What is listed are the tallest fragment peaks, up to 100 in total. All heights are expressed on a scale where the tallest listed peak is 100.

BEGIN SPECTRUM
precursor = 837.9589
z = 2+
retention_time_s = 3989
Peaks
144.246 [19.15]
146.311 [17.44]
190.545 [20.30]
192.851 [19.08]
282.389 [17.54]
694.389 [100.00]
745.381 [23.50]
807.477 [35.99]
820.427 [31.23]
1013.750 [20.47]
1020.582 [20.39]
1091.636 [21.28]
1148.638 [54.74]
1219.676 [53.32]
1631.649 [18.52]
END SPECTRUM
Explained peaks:
y6 694.389
y7 +L 807.477
y9 +NV 1020.582
y10 +A 1091.636
y11 +G 1148.638
y12 +A 1219.676
Peptide call: ISSPAAGANVLFLGTTR
Reliability: fairly high, 90%
Chemical formula: C74H123N21O23 | Calculated monoisotopic mass: 1673.9101 Da | Precursor mass error: -4.1 ppm | Matched intensity: 60% | Bond coverage: 6 of 16 | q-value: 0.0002 | Protein match: Molybdopterin synthase catalytic subunit (cnxH, Q2U4W2) | Position in protein: 47-63 | Organism: Aspergillus oryzae | Measured neutral mass: 1673.903 Da

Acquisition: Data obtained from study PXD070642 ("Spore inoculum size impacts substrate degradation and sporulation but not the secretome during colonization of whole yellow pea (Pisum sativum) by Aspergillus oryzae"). Species in the dataset: Lathyrus oleraceus and Aspergillus oryzae RIB40. The study asks how spore inoculum size affects solid-state fermentation of whole yellow pea by Aspergillus oryzae, grown for 7 days. Aqueous extracts of colonized peas from different inoculum sizes were compared by secretome proteomics, alongside enzyme assays, colonization, biomass loss and sporulation. Recorded for this sample: material: aqueous extract of colonized pea; time: 7 days; medium: whole yellow pea (solid-state fermentation). Proteolytic enzyme: trypsin. The instrument used was Orbitrap Exploris 480.